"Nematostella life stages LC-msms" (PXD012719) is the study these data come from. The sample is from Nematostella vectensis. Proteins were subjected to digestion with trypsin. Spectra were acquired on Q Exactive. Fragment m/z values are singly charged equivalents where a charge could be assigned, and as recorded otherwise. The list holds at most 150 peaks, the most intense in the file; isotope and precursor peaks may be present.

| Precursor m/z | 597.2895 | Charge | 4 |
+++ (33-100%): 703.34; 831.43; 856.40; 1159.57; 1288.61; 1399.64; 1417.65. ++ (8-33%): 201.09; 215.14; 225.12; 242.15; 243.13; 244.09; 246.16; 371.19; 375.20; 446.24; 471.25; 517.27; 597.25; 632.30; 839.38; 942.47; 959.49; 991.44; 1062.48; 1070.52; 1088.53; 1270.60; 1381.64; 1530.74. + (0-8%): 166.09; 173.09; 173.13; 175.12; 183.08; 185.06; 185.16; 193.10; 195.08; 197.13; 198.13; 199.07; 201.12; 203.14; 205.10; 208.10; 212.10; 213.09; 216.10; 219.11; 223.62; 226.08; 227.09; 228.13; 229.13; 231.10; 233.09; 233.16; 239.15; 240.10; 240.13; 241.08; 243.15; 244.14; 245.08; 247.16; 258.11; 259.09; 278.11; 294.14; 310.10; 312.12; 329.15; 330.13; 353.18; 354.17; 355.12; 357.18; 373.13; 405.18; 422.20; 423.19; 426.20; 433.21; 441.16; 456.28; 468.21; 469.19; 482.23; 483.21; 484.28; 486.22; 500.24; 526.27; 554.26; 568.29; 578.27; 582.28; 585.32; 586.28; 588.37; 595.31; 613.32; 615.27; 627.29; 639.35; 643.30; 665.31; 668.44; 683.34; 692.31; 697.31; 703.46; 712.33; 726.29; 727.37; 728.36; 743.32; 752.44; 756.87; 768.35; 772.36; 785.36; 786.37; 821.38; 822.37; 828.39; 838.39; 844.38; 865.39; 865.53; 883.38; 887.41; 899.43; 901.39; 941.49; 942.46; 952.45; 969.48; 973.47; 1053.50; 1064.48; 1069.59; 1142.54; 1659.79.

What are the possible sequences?
LQELENELEEAEQKADAAEAR
Estimated confidence: very strong, 99%

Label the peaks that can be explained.
175.12	y1
246.16	y2
375.20	y3
446.24	y4
223.62	y4++
517.27	y5
632.30	y6
703.34	y7
831.43	y8
959.49	y9
1088.53	y10
1159.57	y11
1288.61	y12
1417.65	y13
1530.74	y14
1659.79	y15
887.41	y16++
242.15	b2
371.19	b3
484.28	b4
613.32	b5
856.40	b7
969.48	b8
229.13	y2-NH3
615.27	y6-NH3
942.46	y9-NH3
471.25	y9-H2O++
1070.52	y10-H2O
1142.54	y11-NH3
1270.60	y12-H2O
1399.64	y13-H2O
756.87	y14-H2O++
225.12	b2-NH3
353.18	b3-H2O
354.17	b3-NH3
595.31	b5-H2O
838.39	b7-H2O
839.38	b7-NH3
952.45	b8-NH3
1062.48	b19-NH3++
456.28	a4
941.49	a8
173.09	EA-CO internal
183.08	EA-H2O internal
201.09	EA internal
215.14	EL-CO internal
216.10	EN-CO internal
226.08	EN-H2O internal
231.10	EE-CO internal
240.10	QE-H2O internal
241.08	EE-H2O internal
243.13	EL internal
244.09	EN internal
258.11	QE internal
259.09	EE internal
312.12	EEA-H2O internal
329.15	AEQ internal
330.13	EEA internal
355.12	ENE-H2O internal
357.18	LEN internal
373.13	ENE internal
486.22	ELEN internal
500.24	QELE internal
227.09	EN-H2O internal isotope
243.15	b2 isotope
244.14	EL internal isotope
247.16	y2 isotope